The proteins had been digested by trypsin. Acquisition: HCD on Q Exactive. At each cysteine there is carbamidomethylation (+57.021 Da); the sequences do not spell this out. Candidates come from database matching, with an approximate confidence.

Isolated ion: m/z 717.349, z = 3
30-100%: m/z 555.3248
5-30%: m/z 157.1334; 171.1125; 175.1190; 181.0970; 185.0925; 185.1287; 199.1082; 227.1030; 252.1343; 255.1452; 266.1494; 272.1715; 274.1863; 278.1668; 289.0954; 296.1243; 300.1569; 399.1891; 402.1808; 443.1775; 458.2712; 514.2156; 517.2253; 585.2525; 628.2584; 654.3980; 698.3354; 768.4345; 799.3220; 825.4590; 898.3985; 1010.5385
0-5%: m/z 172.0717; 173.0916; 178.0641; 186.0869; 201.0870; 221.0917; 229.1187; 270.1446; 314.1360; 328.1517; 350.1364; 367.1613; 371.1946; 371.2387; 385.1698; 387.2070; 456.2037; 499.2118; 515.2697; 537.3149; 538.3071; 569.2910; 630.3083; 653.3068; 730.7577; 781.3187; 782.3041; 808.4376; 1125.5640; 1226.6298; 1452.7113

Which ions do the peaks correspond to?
{"157.1334": "a2", "171.1125": "internal PT-CO", "172.0717": "internal GN", "173.0916": "internal TA", "175.1190": "y1", "181.0970": "internal PT-H2O", "185.0925": "internal PS", "185.1287": "b2", "186.0869": "internal GQ", "199.1082": "internal PT", "201.0870": "internal AE", "227.1030": "internal EP", "229.1187": "internal ID", "252.1343": "internal PTA-H2O", "255.1452": "y2-NH3", "270.1446": "internal PTA", "272.1715": "y2", "278.1668": "y5++", "296.1243": "internal DPT-H2O", "300.1569": "b3", "314.1360": "internal DPT", "328.1517": "internal PET", "371.2387": "y3", "385.1698": "internal DPTA", "399.1891": "internal PTAE", "443.1775": "internal PETD", "458.2712": "y4", "537.3149": "y5-H2O", "555.3248": "y5", "569.2910": "b6", "628.2584": "internal PETDGQ", "654.3980": "y6", "698.3354": "b7", "768.4345": "y7", "808.4376": "y8-NH3", "825.4590": "y8", "1010.5385": "y10", "1125.5640": "y11", "1452.7113": "y14"}

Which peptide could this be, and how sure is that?
- AIDPTAEPETDGQGNVPSVPR 0.99

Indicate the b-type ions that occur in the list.
b2, b3, b6 and b7.